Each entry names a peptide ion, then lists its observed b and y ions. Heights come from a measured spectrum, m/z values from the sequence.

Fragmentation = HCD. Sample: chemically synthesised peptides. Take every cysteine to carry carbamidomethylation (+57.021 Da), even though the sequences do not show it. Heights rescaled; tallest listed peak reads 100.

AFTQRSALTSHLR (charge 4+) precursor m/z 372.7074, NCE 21
- 175.119;5 [y_1]
- 213.135;3 [y_3^2]
- 219.113;10 [b_2]
- 256.651;3 [y_4^2]
- 288.203;5 [y_2]
- 307.174;7 [y_5^2]
- 347.537;3 [y_9^3]
- 363.716;13 [y_6^2]
- 390.223;6 [y_10^3]
- 423.906;100 [y_11^3]
- 425.262;6 [y_3]
- 472.928;24 [y_12^3]
- 512.294;10 [y_4]
- 520.802;2 [y_9^2]
- 532.280;4 [b_10^2]
- 584.831;5 [y_10^2]
- 613.342;12 [y_5]
- 635.355;4 [y_11^2]
- 657.352;4 [b_12^2]
- 691.352;2 [b_6]
- 726.426;1 [y_6]

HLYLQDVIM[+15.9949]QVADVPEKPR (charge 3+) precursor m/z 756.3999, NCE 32
- 175.119;5 [y_1]
- 251.150;38 [b_2]
- 272.172;17 [y_2]
- 313.685;28 [y_5^2]
- 328.182;4 [b_5^2]
- 363.219;6 [y_6^2]
- 385.695;5 [b_6^2]
- 400.267;14 [y_3]
- 414.214;12 [b_3]
- 420.732;2 [y_7^2]
- 435.229;15 [b_7^2]
- 456.251;7 [y_8^2]
- 491.771;16 [b_8^2]
- 505.785;3 [y_9^2]
- 527.298;11 [b_4]
- 529.309;3 [y_4]
- 565.289;24 [b_9^2]
- 569.814;3 [y_10^2]
- 626.362;100 [y_5]
- 629.318;6 [b_10^2]
- 643.332;18 [y_11^2]
- 655.356;13 [b_5]
- 678.853;7 [b_11^2]
- 699.874;3 [y_12^2]
- 725.430;61 [y_6]
- 749.408;3 [y_13^2]
- 770.383;35 [b_6]
- 806.922;2 [y_14^2]
- 840.457;35 [y_7]
- 869.452;65 [b_7]
- 911.495;89 [y_8]
- 927.493;3 [y_16^2]
- 982.536;49 [b_8]
- 1009.025;7 [y_17^2]
- 1010.563;22 [y_9]
- 1065.567;5 [y_18^2]
- 1129.571;15 [b_9]
- 1138.621;16 [y_10]
- 1257.630;12 [b_10]
- 1285.657;10 [y_11]
- 1398.741;3 [y_12]
- 1542.762;3 [b_13]

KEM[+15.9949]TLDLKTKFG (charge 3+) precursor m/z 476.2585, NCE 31
- 223.108;17 [y_2]
- 258.145;3 [b_2]
- 290.676;12 [y_5^2]
- 347.218;100 [y_6^2]
- 351.203;6 [y_3]
- 367.673;1 [b_6^2]
- 404.732;3 [y_7^2]
- 405.180;2 [b_3]
- 452.250;42 [y_4]
- 461.274;3 [y_8^2]
- 506.228;9 [b_4]
- 511.798;3 [y_9^2]
- 538.786;1 [b_9^2]
- 580.345;31 [y_5]
- 585.315;4 [y_10^2]
- 602.834;4 [b_10^2]
- 619.312;3 [b_5]
- 649.837;6 [y_11^2]
- 693.429;5 [y_6]
- 734.339;38 [b_6]
- 808.456;8 [y_7]
- 847.423;3 [b_7]
- 921.540;2 [y_8]
- 1022.588;2 [y_9]

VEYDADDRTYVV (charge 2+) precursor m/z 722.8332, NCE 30
- 118.086;8 [y_1]
- 217.155;23 [y_2]
- 229.118;100 [b_2]
- 392.182;4 [b_3]
- 507.209;4 [b_4]
- 533.228;8 [b_9^2]
- 614.759;3 [b_10^2]
- 637.367;8 [y_5]
- 752.394;20 [y_6]
- 867.421;22 [y_7]
- 938.458;34 [y_8]
- 964.401;4 [b_8]
- 1053.485;44 [y_9]
- 1065.448;13 [b_9]
- 1216.548;88 [y_10]
- 1228.512;31 [b_10]
- 1327.580;8 [b_11]
- 1345.591;13 [y_11]

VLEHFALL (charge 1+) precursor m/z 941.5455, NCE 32
- 213.160;4 [b_2]
- 245.186;4 [y_2]
- 342.202;3 [b_3]
- 479.261;64 [b_4]
- 600.350;19 [y_5]
- 626.330;79 [b_5]
- 697.367;100 [b_6]
- 729.393;5 [y_6]
- 810.451;37 [b_7]

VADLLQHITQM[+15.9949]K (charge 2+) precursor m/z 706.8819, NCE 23
- 147.113;40 [y_1]
- 286.140;36 [b_3]
- 294.148;42 [y_2]
- 399.224;37 [b_4]
- 422.207;43 [y_3]
- 507.774;25 [y_8^2]
- 512.308;37 [b_5]
- 523.254;99 [y_4]
- 564.316;100 [y_9^2]
- 621.829;78 [y_10^2]
- 636.339;29 [y_5]
- 657.348;28 [y_11^2]
- 773.397;83 [y_6]
- 777.425;41 [b_7]
- 890.509;100 [b_8]
- 901.456;85 [y_7]
- 991.557;38 [b_9]
- 1014.540;35 [y_8]
- 1119.616;38 [b_10]
- 1266.651;33 [b_11]